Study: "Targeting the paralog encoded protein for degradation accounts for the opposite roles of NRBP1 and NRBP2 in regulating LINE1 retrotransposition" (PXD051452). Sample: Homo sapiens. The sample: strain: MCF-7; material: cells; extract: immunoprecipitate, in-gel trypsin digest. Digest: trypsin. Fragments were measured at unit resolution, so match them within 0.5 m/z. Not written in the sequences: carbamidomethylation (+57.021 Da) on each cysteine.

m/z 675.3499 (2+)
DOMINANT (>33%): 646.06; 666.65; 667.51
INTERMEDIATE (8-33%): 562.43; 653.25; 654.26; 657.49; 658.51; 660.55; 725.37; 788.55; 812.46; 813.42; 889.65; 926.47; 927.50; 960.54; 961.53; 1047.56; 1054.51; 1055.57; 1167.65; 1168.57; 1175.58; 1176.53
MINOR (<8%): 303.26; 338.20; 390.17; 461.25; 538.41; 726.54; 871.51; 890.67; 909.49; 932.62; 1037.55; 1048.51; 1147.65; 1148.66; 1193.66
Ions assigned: 303.26 -> y(2), 390.17 -> y(3), 461.25 -> y(4), 538.41 -> b(4), 562.43 -> y(5), 666.65 -> precursor-H2O²⁺, 725.37 -> y(6), 726.54 -> y(6) 13C, 788.55 -> b(6), 812.46 -> y(7), 813.42 -> y(7) 13C, 871.51 -> b(7)-H2O, 909.49 -> y(8)-NH3, 926.47 -> y(8), 927.50 -> y(8) 13C, 932.62 -> a(8), 960.54 -> b(8), 961.53 -> b(8) 13C, 1037.55 -> y(9)-NH3, 1047.56 -> b(9), 1048.51 -> b(9) 13C, 1054.51 -> y(9), 1055.57 -> y(9) 13C, 1147.65 -> a(10), 1167.65 -> y(10), 1168.57 -> y(10) 13C, 1175.58 -> b(10), 1176.53 -> b(10) 13C
Top hit: [Delta:H(2)C(2)]-RLQNSYTASQR (85%)
Share of listed intensity explained: 62%
From protein: Tight junction-associated protein 1 (TJAP1, Q5JTD0)
Position in protein: 97-107
Protein's organism: Homo sapiens